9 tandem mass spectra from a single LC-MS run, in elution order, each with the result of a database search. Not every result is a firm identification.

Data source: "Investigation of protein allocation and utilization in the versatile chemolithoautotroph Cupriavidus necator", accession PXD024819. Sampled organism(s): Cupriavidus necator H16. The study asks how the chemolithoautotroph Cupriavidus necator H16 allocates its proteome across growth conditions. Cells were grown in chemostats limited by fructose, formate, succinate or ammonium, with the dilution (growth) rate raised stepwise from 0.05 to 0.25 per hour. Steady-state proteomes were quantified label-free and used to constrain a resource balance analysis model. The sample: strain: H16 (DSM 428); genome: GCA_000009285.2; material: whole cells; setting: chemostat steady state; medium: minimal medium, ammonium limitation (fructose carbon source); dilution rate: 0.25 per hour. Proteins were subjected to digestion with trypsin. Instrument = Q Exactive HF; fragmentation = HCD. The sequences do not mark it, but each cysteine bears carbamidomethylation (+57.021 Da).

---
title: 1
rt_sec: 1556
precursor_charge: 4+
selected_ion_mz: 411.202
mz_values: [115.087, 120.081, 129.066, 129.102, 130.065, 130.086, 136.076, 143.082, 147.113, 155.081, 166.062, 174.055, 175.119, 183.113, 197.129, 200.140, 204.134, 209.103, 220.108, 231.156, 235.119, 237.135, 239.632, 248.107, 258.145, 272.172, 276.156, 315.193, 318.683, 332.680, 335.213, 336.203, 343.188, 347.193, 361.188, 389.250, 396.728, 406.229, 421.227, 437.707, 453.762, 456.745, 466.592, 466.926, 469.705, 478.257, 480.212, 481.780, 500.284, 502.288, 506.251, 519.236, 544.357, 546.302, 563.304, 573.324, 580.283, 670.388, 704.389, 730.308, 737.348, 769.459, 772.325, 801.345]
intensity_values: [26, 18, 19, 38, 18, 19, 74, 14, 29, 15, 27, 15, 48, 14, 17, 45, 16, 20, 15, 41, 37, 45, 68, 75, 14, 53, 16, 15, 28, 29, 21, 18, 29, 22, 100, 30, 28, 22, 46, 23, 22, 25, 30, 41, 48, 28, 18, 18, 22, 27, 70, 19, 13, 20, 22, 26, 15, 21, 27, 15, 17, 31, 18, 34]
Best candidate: RWYVVHAYSGM[Oxidation]EK (99%)
Ions assigned: imm. Y (136.076), b3 (506.251), y8++ (469.705), b6++ (421.227), y1-H2O (129.102), y7 (801.345), y1 (147.113), b2 (343.188), a3 (478.257), b5 (704.389), b7++ (456.745), y8-CH4SO++ (437.707), y9++ (519.236), y1-NH3 (130.086), y4 (480.212), int(VVH) (336.203), y7-CH4SO (737.348), y2 (276.156), y6 (730.308), a2 (315.193), y2-H2O (258.145)

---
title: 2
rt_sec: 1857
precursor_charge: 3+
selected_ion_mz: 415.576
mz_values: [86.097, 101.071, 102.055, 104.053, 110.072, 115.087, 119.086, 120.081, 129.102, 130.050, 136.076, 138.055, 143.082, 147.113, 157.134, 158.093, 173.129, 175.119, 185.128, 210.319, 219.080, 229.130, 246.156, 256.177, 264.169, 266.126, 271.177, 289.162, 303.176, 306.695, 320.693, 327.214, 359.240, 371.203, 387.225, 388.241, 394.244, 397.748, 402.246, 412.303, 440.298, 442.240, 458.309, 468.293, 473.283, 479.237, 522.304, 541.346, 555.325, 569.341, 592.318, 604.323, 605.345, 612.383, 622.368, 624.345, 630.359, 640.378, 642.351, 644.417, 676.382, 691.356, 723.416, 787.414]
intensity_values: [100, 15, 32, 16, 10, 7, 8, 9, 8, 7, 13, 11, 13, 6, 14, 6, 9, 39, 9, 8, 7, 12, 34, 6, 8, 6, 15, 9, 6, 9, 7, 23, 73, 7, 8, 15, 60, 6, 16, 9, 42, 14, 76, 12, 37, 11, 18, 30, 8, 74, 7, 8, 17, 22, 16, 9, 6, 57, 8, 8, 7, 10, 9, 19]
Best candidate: LVWGLAAVPYR (75%); alternatively anything else (25%)
Ions assigned: imm. L/I (86.097), b5 (569.341), b6 (640.378), y1 (175.119), y5 (605.345), b6-H2O (622.368), imm. Y (136.076), y6 (676.382), y5++ (303.176), y1-NH3 (158.093)

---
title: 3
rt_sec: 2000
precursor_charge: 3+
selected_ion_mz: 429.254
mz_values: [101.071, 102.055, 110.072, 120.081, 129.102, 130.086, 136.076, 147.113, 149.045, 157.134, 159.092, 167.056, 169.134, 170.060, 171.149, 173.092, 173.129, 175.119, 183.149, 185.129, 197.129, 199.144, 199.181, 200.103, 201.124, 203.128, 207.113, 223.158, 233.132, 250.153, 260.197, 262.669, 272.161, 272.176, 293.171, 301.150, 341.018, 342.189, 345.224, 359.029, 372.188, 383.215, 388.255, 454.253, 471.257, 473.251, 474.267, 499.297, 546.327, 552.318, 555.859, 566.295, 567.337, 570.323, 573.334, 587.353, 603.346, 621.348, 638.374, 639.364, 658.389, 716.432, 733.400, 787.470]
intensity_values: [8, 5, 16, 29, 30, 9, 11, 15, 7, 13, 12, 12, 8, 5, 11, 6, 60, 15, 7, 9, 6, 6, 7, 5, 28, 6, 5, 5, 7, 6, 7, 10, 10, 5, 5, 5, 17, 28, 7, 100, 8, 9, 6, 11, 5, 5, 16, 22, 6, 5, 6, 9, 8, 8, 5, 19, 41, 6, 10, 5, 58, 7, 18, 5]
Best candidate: VVTAQALGGTGALK (99%)
Ions assigned: y7 (603.346), y1-H2O (129.102), y1 (147.113), a2 (171.149), y1-NH3 (130.086), imm. Q (101.071), b6 (570.323), y2 (260.197), y8 (716.432), y4 (388.255), b2 (199.144), y6 (546.327), b6-H2O (552.318), y9 (787.470), y7-H2O++ (293.171)
Further peaks fit a co-eluting peptide: SLALEVAR, charge 2, m/z 429.76; its peaks: y1 (175.119), b2 (201.124), b3 (272.161), y3 (345.224), y4 (474.267), y5 (587.353), y6 (658.389)

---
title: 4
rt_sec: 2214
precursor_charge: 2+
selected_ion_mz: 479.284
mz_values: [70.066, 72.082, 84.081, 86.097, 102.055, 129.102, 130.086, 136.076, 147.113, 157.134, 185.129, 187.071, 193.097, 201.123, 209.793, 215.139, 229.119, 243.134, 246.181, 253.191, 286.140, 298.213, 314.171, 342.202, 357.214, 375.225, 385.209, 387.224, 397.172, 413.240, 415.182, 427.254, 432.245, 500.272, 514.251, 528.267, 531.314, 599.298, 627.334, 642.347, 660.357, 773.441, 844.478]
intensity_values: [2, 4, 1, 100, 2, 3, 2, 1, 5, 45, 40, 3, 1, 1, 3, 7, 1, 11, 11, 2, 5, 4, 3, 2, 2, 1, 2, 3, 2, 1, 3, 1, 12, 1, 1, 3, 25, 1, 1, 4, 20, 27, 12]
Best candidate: LALEVGEVK (99%)
Ions assigned: imm. L/I (86.097), a2 (157.134), b2 (185.129), y7 (773.441), y5 (531.314), y6 (660.357), y8 (844.478), y4 (432.245), int(LE) (243.134), y2 (246.181), int(LE-CO) (215.139), int(EVG) (286.140), y1 (147.113), y6-H2O (642.347), b3 (298.213), imm. V (72.082), y1-H2O (129.102), int(ALE) (314.171), int(EVGE) (415.182), y7++ (387.224), int(GE) (187.071), y3-H2O (357.214), int(VGEV) (385.209), y1-NH3 (130.086), int(LEV) (342.202), imm. E (102.055), int(EV) (229.119), int(ALEV) (413.240), y3 (375.225), imm. K-NH3 (84.081), b4 (427.254), int(EV-CO) (201.123)

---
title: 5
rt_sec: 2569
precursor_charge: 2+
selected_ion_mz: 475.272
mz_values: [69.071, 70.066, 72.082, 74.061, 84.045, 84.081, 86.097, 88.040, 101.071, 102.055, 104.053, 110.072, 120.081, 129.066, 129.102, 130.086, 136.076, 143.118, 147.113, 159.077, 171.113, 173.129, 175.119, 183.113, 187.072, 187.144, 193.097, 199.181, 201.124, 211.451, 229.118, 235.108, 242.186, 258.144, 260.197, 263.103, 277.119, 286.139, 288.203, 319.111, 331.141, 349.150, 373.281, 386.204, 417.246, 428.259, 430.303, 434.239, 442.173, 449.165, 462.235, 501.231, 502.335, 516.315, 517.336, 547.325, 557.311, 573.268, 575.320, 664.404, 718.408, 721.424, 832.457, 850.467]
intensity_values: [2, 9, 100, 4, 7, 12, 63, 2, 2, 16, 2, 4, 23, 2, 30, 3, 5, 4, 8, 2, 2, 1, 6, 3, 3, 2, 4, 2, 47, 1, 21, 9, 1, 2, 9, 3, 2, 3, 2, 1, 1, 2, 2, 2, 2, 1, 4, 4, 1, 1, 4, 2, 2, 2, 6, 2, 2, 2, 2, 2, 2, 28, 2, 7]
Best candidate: VEGFSGLLK (99%)
Ions assigned: imm. V (72.082), imm. L/I (86.097), a2 (201.124), y1-H2O (129.102), y7 (721.424), imm. F (120.081), b2 (229.118), imm. E (102.055), imm. K-NH3 (84.081), int(FS) (235.108), y2 (260.197), y1 (147.113), y8 (850.467), imm. E-H2O (84.045), y5 (517.336), y4 (430.303), int(GL-CO) (143.118), y1-NH3 (130.086), int(EG) (187.072), b3 (286.139), y8-H2O (832.457), int(EG-CO) (159.077), y6 (664.404), a3 (258.144), y3 (373.281), int(GL) (171.113), int(GFSG) (349.150), y2-H2O (242.186)

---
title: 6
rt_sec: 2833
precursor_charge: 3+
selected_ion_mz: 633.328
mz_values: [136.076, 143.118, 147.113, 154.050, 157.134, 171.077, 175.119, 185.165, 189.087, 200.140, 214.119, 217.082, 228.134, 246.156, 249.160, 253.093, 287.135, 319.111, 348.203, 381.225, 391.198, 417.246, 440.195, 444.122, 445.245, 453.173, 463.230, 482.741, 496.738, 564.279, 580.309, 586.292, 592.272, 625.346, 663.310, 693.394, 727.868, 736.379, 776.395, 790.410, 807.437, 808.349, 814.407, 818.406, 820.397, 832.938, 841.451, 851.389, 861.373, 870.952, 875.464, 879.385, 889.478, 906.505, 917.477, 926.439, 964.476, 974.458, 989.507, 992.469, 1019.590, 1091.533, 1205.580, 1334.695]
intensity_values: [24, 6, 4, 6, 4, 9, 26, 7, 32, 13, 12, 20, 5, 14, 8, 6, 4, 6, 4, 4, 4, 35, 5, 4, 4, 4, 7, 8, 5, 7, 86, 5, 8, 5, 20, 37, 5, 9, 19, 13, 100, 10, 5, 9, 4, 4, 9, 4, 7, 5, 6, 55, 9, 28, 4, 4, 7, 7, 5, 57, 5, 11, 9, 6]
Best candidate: SEPLHDEALVNLYLER (99%)
Ions assigned: y6 (807.437), y4 (580.309), b9 (992.469), b8 (879.385), y5 (693.394), y3 (417.246), a2 (189.087), y7 (906.505), y1 (175.119), imm. Y (136.076), b2 (217.082), int(PLHDEA) (663.310), int(NL-CO) (200.140), y6-NH3 (790.410), int(VN) (214.119), b10 (1091.533), b7 (808.349), y14++ (841.451), b11 (1205.580), y12++ (736.379), y7-NH3 (889.478), int(PLHDE) (592.272), int(PLHD) (463.230), b5 (564.279), b9-H2O (974.458), a9 (964.476), b8-H2O (861.373), y11 (1334.695), int(HD) (253.093), int(NL) (228.134), y8 (1019.590), b9++ (496.738), b8++ (440.195), y12-NH3++ (727.868), y7-NH3++ (445.245), int(NLY) (391.198), y14-NH3++ (832.938), y2-NH3 (287.135), int(HDEA) (453.173), int(PLH) (348.203), a8 (851.389)

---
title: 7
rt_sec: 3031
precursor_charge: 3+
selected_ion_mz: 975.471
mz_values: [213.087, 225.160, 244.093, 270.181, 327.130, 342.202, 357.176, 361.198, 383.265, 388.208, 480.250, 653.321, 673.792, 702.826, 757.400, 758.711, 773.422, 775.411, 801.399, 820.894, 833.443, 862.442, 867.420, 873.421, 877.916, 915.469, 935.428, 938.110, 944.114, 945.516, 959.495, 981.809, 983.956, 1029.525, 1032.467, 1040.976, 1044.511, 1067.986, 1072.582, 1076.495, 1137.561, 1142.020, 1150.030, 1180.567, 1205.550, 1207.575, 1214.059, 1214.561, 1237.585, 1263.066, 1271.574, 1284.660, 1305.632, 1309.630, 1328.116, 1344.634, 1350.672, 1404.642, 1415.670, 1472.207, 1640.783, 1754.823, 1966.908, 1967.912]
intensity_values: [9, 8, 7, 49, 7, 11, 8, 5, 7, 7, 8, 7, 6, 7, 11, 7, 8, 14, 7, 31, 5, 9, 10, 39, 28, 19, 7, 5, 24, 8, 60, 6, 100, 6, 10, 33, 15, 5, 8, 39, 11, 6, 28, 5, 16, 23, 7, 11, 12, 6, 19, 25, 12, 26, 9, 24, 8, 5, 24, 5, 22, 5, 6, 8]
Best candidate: GVILDQFANPDNPQAHYEGTGPEIWR (99%)
Ions assigned: y17++ (983.956), b3 (270.181), y19++ (1076.495), y18++ (1040.976), y14++ (820.894), y15++ (877.916), y20++ (1150.030), y11 (1344.634), y12 (1415.670), y10 (1207.575), y14 (1640.783), y22++ (1271.574), y8 (915.469), y21-NH3++ (1205.550), y9 (1044.511), y21++ 13C (1214.561), int(ILD) (342.202), y6 (757.400), y18-NH3++ (1032.467), y23++ (1328.116), int(PD) (213.087), y17 13C (1967.912), b7 (773.422), int(LDQ) (357.176), int(DQ) (244.093), b4 (383.265), int(NPD) (327.130), y21++ (1214.059), y16++ (935.428), y22-NH3++ (1263.066), y17 (1966.908), y2 (361.198), y19-NH3++ (1067.986), y15 (1754.823)

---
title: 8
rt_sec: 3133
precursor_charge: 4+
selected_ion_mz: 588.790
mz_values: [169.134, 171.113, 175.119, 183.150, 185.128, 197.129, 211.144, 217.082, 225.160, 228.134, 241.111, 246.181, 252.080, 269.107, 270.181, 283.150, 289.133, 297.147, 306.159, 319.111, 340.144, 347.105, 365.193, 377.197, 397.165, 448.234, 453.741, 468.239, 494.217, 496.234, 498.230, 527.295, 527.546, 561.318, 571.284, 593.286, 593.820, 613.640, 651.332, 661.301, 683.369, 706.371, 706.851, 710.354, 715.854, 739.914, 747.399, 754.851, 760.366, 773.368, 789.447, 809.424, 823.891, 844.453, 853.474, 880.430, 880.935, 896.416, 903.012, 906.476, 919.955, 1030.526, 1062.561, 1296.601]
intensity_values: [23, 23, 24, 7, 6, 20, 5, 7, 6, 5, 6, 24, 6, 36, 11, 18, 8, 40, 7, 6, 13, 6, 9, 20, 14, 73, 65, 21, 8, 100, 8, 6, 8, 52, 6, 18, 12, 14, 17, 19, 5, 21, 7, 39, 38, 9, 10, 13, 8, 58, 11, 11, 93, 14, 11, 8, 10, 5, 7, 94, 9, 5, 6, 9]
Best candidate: MHAGVPLTDEDRWPWLAAMR (99%)
Ions assigned: b5 (496.234), y13++ (823.891), y4 (448.234), y12++ (773.368), y5 (561.318), b6++ (297.147), y11++ (715.854), b2 (269.107), y1 (175.119), int(VP-CO) (169.134), b7 (706.371), a5 (468.239), int(VP) (197.129), y3 (377.197), b6 (593.286), y10++ (651.332), b4 (397.165), y7 (844.453), b3 (340.144), b13++ (754.851), y9++ (593.820), y6 (747.399), y14++ 13C (880.935), int(HAGV) (365.193), y15-H2O++ (919.955), y14++ (880.430), y2-NH3 (289.133), y2 (306.159), int(TD) (217.082), int(PL-CO) (183.150), y11-H2O++ (706.851), a2 (241.111), int(LA) (185.128), int(AGV) (228.134), b15++ (896.416), int(PL) (211.144), y8 (1030.526)

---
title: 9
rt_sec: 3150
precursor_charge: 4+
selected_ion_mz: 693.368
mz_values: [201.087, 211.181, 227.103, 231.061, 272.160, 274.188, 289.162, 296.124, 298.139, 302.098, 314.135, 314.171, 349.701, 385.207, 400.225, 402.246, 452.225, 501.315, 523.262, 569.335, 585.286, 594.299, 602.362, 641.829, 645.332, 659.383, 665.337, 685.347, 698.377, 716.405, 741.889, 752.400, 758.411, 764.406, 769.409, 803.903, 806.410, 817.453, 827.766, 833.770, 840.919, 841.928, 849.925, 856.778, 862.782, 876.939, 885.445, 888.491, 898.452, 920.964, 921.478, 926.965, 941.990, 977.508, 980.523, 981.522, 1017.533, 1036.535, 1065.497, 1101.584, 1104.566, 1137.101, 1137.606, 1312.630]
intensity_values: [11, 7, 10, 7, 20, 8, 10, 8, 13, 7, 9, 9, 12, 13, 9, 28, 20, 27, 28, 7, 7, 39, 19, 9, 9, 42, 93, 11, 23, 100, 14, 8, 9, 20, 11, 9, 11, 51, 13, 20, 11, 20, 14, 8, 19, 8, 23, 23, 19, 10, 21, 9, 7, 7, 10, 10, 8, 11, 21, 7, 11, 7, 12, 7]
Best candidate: IASPEALQQLLHHDLSEATGGTVQVR (99%)
Ions assigned: y7 (716.405), y8 (817.453), y6 (659.383), y3 (402.246), y4 (501.315), y9 (888.491), y23+++ (833.770), b3 (272.160), y5 (602.362), y24+++ (862.782), int(PEA) (298.139), y7-H2O++ (349.701), y21++ 13C (1137.606), y11 (1104.566), y19-NH3++ (1036.535), int(EA) (201.087), int(PE) (227.103), int(EAL) (314.171), int(SPE) (314.135), y15++ (803.903), y8-H2O++ (400.225), y21+++ (758.411), y10 (1017.533), y2 (274.188), int(SPE-H2O) (296.124), y21++ (1137.101), y20++ (1101.584), b18++ (977.508), b17++ (941.990)